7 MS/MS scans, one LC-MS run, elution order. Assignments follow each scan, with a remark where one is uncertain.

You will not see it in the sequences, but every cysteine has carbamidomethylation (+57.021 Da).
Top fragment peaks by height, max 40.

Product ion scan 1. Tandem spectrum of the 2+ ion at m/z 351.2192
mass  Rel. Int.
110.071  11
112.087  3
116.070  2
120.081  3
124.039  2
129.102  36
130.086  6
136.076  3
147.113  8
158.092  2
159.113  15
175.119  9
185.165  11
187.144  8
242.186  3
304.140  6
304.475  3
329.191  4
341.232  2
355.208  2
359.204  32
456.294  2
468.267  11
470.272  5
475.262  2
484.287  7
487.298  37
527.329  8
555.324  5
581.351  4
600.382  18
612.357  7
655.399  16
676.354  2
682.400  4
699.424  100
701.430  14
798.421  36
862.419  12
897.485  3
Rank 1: KLNGAAK [25%]
Marked peaks:
| m/z | ion |
|---|---|
| 129.10 | y1-H2O |
| 130.09 | y1-NH3 |
| 147.11 | y1 |
| 242.19 | b2 |
| 456.29 | a5 |
| 484.29 | b5 |
| 527.33 | a6 |
| 555.32 | b6 |
| 701.43 | prec |

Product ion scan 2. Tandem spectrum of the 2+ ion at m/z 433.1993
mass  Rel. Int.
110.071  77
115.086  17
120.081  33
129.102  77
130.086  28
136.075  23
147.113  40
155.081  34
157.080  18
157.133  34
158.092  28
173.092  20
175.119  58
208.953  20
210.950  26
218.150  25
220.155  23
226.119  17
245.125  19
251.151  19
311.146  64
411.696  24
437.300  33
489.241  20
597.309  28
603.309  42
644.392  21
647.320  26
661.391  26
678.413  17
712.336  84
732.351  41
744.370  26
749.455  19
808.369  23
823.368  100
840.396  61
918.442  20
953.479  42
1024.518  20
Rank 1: GPM(ox)M(ox)LER [90%]
Stretches of unproven order: M3-E6
Marked peaks:
| m/z | ion |
|---|---|
| 155.08 | b2 |
| 158.09 | y1-NH3 |
| 175.12 | y1 |
| 647.32 | y5-CH4SO |
| 744.37 | y6-CH4SO |
| 808.37 | y6 |

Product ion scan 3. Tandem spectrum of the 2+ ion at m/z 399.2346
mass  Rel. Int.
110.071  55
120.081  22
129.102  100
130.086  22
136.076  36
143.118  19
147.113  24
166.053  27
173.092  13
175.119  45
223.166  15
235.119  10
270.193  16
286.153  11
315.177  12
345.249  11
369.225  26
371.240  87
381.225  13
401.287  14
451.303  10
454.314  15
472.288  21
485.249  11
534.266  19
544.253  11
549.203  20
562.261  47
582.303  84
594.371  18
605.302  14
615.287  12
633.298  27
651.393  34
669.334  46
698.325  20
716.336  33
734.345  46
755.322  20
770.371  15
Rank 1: unassigned

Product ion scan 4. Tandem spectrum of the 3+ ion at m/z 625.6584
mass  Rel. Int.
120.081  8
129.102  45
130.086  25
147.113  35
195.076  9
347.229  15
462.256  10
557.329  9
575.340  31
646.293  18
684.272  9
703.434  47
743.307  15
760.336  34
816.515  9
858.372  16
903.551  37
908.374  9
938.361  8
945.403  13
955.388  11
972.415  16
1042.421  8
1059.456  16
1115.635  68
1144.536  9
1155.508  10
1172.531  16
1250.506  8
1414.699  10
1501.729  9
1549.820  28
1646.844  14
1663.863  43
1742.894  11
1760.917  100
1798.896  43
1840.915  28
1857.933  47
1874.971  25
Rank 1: NPNYRDPDSIKLDSIK [99%]
Stretches of unproven order: Y4-D6, P7-D8, S14-I15
Marked peaks:
| m/z | ion |
|---|---|
| 129.10 | y1-H2O |
| 130.09 | y1-NH3 |
| 147.11 | y1 |
| 195.08 | b2-NH3 |
| 347.23 | y3 |
| 462.26 | y4 |
| 557.33 | y5-H2O |
| 575.34 | y5 |
| 646.29 | int(PNYRD) |
| 703.43 | y6 |
| 743.31 | b6-NH3 |
| 760.34 | b6 |
| 816.52 | y7 |
| 903.55 | y8 |
| 955.39 | b8-NH3 |
| 972.42 | b8 |
| 1042.42 | b9-NH3 |
| 1059.46 | b9 |
| 1115.64 | y10 |
| 1144.54 | a10 |
| 1155.51 | b10-NH3 |
| 1172.53 | b10 |
| 1549.82 | y13 |
| 1646.84 | y14-NH3 |
| 1663.86 | y14 |
| 1742.89 | y15-H2O |
| 1760.92 | y15 |
| 1874.97 | prec |

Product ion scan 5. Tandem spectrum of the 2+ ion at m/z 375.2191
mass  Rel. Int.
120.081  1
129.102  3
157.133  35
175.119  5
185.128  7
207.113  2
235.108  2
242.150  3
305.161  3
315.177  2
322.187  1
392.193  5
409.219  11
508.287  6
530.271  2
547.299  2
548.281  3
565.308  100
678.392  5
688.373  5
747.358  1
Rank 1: ALGVSFR [95%]
Stretches of unproven order: none
Marked peaks:
| m/z | ion |
|---|---|
| 120.08 | Imm-F |
| 157.13 | a2 |
| 175.12 | y1 |
| 185.13 | b2 |
| 207.11 | int(SF-CO) |
| 235.11 | int(SF) |
| 242.15 | b3 |
| 305.16 | y2-NH3 |
| 322.19 | y2 |
| 392.19 | y3-NH3 |
| 409.22 | y3 |
| 508.29 | y4 |
| 547.30 | y5-H2O |
| 548.28 | y5-NH3 |
| 565.31 | y5 |
| 678.39 | y6 |

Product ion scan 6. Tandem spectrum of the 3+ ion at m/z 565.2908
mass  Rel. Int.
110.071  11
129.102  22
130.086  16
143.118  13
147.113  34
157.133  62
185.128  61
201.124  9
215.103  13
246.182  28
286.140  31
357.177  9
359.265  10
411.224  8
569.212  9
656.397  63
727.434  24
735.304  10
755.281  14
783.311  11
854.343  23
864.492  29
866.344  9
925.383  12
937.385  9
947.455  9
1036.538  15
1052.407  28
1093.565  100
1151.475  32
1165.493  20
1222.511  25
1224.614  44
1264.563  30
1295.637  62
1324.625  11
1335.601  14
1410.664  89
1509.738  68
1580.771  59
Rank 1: IAVDAMGGDHAPAEIVK [99%]
Stretches of unproven order: G8-D9, P12-E14
Marked peaks:
| m/z | ion |
|---|---|
| 110.07 | Imm-H |
| 129.10 | y1-H2O |
| 130.09 | y1-NH3 |
| 147.11 | y1 |
| 157.13 | a2 |
| 185.13 | b2 |
| 215.10 | int(VD) |
| 246.18 | y2 |
| 286.14 | int(AVD) |
| 357.18 | int(AVDA) |
| 359.27 | y3 |
| 411.22 | int(PAEI) |
| 656.40 | y6 |
| 727.43 | y7 |
| 864.49 | y8 |
| 1036.54 | y10 |
| 1093.57 | y11 |
| 1224.61 | y12 |
| 1295.64 | y13 |
| 1335.60 | b14 |
| 1410.66 | y14 |
| 1509.74 | y15 |
| 1580.77 | y16 |

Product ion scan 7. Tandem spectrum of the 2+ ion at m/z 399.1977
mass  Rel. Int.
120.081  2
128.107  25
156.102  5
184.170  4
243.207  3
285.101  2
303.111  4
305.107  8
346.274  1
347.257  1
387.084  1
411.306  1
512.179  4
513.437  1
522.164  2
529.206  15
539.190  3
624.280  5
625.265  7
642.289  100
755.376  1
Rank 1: not identified

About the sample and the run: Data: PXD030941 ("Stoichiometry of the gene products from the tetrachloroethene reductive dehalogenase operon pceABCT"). Cell-free extracts and soluble and membrane fractions from cultures grown on H2 with tetrachloroethene were analysed by discovery shotgun proteomics. These runs guided peptide selection for a targeted, heavy-peptide quantification. The digest was prepared with trypsin. Mass spectrometer: Orbitrap Exploris 480.